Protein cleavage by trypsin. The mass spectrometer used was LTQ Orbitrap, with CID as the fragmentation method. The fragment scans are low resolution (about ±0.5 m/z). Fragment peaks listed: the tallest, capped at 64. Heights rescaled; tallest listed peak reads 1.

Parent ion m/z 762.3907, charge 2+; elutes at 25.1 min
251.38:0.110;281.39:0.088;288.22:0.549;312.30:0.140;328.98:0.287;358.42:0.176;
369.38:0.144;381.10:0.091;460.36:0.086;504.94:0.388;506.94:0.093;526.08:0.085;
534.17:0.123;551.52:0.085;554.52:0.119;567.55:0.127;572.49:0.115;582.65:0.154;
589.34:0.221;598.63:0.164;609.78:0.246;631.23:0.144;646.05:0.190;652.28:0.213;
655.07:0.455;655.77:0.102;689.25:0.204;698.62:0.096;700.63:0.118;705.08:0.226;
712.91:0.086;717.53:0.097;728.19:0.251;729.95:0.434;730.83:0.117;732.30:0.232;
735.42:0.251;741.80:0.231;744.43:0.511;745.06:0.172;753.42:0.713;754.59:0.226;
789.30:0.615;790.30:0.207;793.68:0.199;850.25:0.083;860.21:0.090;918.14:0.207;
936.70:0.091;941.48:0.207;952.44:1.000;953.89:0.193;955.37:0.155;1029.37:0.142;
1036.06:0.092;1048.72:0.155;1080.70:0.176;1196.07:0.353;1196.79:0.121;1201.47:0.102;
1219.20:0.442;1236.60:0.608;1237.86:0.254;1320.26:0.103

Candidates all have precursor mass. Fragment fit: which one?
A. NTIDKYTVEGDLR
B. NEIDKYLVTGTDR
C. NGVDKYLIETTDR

Which one? A, NTIDKYTVEGDLR. Matched b and y ions: 14 for A, 3 for B and 3 for C.

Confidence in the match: 0.99
Annotation:
  288.22 y2
  460.36 y4
  589.34 y5
  789.30 y7
  952.44 y8
  1080.70 y9
  655.07 y11++
  735.42 b6
  1236.60 b11
  753.42 prec-H2O++
  790.30 y7 iso1